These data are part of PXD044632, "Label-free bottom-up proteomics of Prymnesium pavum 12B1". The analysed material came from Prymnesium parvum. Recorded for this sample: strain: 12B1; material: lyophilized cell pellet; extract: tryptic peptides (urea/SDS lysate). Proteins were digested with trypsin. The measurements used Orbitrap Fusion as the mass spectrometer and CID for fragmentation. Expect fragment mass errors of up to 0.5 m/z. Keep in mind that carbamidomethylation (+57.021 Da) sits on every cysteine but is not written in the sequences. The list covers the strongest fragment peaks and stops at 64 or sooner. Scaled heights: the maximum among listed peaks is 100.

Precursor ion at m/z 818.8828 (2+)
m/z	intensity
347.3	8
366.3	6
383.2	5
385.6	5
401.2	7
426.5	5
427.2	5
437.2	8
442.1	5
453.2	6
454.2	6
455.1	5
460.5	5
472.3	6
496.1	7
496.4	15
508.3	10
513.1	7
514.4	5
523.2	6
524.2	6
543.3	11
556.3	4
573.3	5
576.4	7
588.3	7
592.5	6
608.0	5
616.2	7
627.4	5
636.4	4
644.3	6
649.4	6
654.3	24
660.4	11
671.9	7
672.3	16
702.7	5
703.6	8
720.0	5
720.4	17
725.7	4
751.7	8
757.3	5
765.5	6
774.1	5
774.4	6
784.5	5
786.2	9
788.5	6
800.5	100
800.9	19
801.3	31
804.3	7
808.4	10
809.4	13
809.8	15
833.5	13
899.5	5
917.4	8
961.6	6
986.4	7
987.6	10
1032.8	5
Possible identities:
1. GESEDSAQLGSGATTVK: 0.90
Mods: none
Chemical formula: C65H109N19O30
Precursor error: -4.7 ppm
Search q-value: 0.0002
Protein match: G-patch domain-containing protein (AB1Y20_022648, A0AB34JK86)
Residues: 98-114
Observed mass: 1635.751 Da
Residues whose order the peaks leave open: G1-A7, G10-S11, G12-T14, T15-K17
Peak annotations:
  347.3 y3
  576.4 y6
  720.4 y8
  804.3 b8
  809.8 prec-18^2+
  833.5 y9
  917.4 b9
  961.6 y10